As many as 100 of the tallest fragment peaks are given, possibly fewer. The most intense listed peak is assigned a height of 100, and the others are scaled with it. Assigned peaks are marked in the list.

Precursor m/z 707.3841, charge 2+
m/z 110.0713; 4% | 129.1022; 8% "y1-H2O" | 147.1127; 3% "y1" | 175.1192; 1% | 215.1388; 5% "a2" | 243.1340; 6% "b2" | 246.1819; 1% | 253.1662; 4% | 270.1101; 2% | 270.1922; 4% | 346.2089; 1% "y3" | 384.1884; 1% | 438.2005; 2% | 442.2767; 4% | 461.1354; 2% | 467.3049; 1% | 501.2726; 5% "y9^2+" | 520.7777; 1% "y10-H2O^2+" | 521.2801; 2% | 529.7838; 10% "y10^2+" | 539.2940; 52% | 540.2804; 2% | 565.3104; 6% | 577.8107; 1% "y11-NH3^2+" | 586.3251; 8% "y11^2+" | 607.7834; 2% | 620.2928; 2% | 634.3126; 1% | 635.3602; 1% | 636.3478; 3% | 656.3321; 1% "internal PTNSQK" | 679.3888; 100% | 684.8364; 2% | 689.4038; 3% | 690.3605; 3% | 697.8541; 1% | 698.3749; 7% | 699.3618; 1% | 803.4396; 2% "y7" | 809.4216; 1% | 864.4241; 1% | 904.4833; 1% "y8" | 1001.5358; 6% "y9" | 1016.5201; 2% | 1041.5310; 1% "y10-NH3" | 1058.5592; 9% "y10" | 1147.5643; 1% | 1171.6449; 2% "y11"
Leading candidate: ELLGPTNSQKAQK [90%]
Elemental formula: C60H104N18O21
Precursor error: -6.1 ppm
Intensity explained: 24%
Organism: Akkermansia muciniphila

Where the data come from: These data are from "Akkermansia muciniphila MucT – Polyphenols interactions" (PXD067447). The biological source of the sample is Akkermansia muciniphila ATCC BAA-835. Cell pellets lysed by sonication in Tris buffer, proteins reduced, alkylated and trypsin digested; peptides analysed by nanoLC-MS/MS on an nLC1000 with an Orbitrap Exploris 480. Recorded for this sample: strain: MucT (ATCC BAA-835); material: cells; medium: basal medium; treatment: vehicle control; time: 12 h. Proteins were subjected to digestion with trypsin. Acquired on Orbitrap Exploris 480 with HCD.